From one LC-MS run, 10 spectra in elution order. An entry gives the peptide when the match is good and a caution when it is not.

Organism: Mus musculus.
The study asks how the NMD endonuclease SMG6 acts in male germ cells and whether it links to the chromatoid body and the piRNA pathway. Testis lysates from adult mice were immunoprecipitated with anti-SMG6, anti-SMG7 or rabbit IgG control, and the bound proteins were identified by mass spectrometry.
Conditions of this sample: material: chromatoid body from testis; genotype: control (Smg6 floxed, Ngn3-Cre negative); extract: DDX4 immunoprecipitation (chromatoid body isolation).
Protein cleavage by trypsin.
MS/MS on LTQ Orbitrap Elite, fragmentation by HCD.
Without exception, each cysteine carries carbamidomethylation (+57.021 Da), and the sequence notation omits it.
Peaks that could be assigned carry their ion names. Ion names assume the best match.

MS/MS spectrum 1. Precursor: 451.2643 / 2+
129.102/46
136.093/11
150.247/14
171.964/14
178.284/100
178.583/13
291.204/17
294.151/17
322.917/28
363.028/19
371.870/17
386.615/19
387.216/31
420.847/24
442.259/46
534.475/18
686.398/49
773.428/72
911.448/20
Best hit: unassigned

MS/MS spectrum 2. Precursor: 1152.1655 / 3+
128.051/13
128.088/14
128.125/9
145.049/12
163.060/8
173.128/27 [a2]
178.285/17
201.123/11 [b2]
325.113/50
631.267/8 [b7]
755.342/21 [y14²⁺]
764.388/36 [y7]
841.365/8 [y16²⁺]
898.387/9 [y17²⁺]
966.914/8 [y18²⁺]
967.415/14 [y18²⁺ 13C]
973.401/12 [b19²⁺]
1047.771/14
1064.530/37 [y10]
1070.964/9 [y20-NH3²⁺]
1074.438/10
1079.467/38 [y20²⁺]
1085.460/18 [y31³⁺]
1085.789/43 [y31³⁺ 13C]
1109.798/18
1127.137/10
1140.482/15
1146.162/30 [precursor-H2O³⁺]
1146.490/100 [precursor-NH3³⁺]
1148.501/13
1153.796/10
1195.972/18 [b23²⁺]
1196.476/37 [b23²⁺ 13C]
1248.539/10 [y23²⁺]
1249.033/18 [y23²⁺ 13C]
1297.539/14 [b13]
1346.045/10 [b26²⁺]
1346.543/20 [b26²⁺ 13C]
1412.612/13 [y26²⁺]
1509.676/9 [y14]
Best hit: SLNGGSDAQESNHPQHNGDSNEDGKDSREASSK [0.90]
Cleavages seen: 10 of 32; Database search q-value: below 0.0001; From protein: PC4 and SFRS1-interacting protein (Psip1, Q99JF8)

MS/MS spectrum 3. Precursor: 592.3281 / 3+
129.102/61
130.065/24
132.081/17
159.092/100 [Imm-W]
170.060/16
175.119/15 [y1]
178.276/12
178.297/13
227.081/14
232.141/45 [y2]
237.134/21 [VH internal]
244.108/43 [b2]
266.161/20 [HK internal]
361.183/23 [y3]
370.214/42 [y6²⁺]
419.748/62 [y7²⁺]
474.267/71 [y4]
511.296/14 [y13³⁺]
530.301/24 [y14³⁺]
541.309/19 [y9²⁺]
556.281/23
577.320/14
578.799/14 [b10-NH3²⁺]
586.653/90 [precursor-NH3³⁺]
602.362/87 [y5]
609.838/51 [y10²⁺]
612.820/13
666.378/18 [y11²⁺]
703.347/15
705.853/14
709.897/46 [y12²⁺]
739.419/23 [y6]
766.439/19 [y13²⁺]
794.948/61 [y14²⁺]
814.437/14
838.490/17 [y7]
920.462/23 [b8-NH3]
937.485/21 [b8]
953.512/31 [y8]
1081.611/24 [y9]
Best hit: WGLSLHKDVHKIEGR [0.99]
Cleavages seen: 14 of 14; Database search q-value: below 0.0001; From protein: Piwi-like protein 2 (Piwil2, Q8CDG1)

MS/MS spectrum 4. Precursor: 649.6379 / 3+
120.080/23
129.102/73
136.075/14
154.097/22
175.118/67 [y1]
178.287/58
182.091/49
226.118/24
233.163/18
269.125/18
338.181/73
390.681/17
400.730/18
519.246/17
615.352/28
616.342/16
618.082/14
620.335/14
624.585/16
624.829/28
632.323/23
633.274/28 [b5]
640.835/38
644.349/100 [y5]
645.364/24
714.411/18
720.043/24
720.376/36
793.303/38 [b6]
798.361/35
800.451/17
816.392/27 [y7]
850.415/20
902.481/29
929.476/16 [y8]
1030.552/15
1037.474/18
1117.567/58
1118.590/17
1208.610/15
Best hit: RSCTQCPQIGDPCIVR [0.90]
Cleavages seen: 6 of 15; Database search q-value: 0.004; From protein: Tudor domain-containing protein 6 (Tdrd6, P61407)

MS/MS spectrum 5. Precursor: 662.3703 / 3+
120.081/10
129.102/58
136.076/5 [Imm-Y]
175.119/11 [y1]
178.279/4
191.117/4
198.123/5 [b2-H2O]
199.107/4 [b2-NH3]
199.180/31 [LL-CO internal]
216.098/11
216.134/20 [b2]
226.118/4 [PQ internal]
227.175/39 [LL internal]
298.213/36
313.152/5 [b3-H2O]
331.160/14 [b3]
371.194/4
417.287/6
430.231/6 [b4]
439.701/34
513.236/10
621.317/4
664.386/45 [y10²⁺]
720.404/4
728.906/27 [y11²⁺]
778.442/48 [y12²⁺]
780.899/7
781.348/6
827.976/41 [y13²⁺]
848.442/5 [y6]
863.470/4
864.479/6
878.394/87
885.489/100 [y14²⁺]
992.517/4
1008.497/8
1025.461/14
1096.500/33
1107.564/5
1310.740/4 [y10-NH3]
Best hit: SKDVVEPLLRPQWYVR [0.90]
Cleavages seen: 7 of 15; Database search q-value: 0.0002; From protein: Valine--tRNA ligase (Vars1, Q9Z1Q9)

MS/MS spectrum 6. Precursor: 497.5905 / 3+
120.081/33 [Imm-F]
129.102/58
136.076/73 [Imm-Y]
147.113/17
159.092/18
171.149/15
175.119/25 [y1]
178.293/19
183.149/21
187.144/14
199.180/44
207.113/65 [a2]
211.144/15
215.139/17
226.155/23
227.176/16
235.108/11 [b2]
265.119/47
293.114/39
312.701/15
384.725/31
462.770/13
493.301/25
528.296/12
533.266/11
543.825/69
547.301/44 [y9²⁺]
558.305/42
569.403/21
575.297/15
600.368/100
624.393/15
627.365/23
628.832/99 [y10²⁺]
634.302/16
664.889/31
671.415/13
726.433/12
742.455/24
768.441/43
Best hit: SFYGTALFLCRR [0.70]

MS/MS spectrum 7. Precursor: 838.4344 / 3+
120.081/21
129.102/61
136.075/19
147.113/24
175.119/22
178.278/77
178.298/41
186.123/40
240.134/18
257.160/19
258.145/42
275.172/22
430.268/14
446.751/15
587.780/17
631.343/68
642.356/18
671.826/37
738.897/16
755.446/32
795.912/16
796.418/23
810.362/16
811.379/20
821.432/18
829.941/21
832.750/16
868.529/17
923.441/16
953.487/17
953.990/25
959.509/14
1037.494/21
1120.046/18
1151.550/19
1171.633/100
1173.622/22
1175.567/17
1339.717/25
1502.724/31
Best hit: unassigned

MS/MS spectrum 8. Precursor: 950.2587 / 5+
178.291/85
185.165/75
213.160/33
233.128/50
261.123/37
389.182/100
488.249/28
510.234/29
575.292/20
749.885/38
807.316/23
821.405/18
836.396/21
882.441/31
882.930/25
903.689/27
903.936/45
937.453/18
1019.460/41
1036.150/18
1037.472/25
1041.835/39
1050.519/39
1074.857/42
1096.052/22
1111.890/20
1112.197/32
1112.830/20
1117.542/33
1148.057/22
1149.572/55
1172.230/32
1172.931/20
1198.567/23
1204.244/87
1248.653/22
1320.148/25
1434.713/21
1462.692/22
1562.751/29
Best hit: unidentified

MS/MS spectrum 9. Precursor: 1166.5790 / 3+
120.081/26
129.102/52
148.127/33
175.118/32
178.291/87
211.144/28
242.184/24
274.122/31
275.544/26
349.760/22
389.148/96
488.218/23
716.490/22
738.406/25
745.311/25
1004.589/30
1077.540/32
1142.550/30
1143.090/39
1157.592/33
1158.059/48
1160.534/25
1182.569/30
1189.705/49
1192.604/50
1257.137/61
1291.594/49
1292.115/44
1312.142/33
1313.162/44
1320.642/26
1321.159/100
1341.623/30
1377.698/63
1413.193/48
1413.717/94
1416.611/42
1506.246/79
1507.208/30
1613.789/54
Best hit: no peptide assigned

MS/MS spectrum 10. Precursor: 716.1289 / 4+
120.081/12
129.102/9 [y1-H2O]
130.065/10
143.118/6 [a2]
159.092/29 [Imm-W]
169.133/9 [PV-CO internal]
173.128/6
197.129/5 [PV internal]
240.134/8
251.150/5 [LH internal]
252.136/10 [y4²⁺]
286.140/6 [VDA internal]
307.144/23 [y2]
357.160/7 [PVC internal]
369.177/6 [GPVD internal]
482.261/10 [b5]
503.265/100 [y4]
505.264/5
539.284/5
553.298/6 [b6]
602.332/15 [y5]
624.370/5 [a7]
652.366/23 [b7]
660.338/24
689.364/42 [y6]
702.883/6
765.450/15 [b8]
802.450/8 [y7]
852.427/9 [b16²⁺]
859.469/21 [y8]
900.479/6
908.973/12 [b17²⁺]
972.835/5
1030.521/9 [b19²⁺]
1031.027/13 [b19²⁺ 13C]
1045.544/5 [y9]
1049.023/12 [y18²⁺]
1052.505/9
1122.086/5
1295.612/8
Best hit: LGPVDAVLPALCLHCSLWGLSVPVCK [0.90]
Cleavages seen: 12 of 25; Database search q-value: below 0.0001; From protein: Tudor domain-containing protein 6 (Tdrd6, P61407)